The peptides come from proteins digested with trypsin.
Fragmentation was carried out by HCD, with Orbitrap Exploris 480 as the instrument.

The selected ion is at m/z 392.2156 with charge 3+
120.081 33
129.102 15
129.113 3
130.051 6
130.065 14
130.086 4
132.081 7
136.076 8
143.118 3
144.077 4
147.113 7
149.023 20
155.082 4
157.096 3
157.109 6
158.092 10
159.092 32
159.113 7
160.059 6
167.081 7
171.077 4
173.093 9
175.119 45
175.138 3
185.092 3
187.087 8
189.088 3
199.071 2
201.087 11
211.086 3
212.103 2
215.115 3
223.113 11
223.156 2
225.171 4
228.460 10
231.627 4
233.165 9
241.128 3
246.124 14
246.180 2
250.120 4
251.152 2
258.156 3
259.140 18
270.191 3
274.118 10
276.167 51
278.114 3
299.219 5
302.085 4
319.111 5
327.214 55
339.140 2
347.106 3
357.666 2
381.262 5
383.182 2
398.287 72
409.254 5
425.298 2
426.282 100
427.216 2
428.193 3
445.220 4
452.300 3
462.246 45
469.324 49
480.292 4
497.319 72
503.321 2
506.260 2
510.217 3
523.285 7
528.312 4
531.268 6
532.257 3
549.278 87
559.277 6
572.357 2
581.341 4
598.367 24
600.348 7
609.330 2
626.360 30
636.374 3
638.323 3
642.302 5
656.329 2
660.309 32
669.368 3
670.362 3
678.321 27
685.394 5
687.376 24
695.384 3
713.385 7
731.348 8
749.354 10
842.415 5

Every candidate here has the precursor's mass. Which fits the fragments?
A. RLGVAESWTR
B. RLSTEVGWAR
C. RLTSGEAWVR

A = RLGVAESWTR. Series b and y, matched ions: 12 for A, 2 for B and 2 for C.

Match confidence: very high, 99%
Ion assignments: 129.102 GV-CO internal; 129.113 a1; 157.096 GV internal; 157.109 y1-H2O; 158.092 y1-NH3; 159.092 W immonium; 173.093 AE-CO internal; 175.119 y1; 201.087 AE internal; 223.113 y3-NH3 2+; 231.627 y3 2+; 246.124 SW-CO internal; 258.156 y2-H2O; 259.140 y2-NH3; 270.191 b2; 274.118 SW internal; 276.167 y2; 299.219 a3; 327.214 b3; 398.287 a4; 409.254 b4-NH3; 426.282 b4; 445.220 y3-NH3; 462.246 y3; 469.324 a5; 480.292 b5-NH3; 497.319 b5; 531.268 y4-H2O; 532.257 y4-NH3; 549.278 y4; 598.367 a6; 609.330 b6-NH3; 626.360 b6; 660.309 y5-H2O; 678.321 y5; 695.384 b7-H2O; 731.348 y6-H2O; 749.354 y6